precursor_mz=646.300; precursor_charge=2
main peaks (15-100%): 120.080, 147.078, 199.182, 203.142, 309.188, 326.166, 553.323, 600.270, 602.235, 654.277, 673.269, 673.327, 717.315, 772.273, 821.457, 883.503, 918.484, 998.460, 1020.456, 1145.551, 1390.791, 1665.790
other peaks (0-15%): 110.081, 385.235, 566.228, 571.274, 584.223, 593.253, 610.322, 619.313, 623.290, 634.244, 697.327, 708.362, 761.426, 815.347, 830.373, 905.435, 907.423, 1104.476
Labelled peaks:
ion	m/z
y1 +Q	147.078
y5	619.313
b8	673.269
b11 +PLD	998.460
b12 +F	1145.551
y6-NH3	717.315
Imm-F	120.080
Peptide matches:
1. APASGSSDPLDFQ: 90%
Backbone bonds with an ion: 3 of 12
Protein match: Probable carboxypeptidase X1 (CPXM1, Q96SM3)
Organism: Homo sapiens
Neutral mass: 1290.585 Da

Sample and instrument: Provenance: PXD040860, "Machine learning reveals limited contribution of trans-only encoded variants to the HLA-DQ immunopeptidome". Taxon: Homo sapiens. HLA-DQ-bound peptides were purified with an HLA-DQ-specific antibody from 16 HLA-homozygous B lymphoblastoid cell lines covering 14 frequent HLA-DQ molecules. The data were used to train and evaluate a peptide presentation predictor and to test whether trans-only HLA-DQ alpha/beta variants contribute to the HLA-DQ immunopeptidome. Each cell line's eluate was fractionated by reversed-phase HPLC, and each fraction was run separately. Experimental condition: run type: fraction series; strain: IHW09063; material: HLA-homozygous B lymphoblastoid cells; medium: RPMI with 15% fetal bovine serum and sodium pyruvate; extract: HLA-DQ-bound peptides (SPVL3 antibody affinity eluate); fraction: RP-HPLC fraction 20. Proteolytic digestion was not part of the sample preparation. MS instrument: TripleTOF 5600.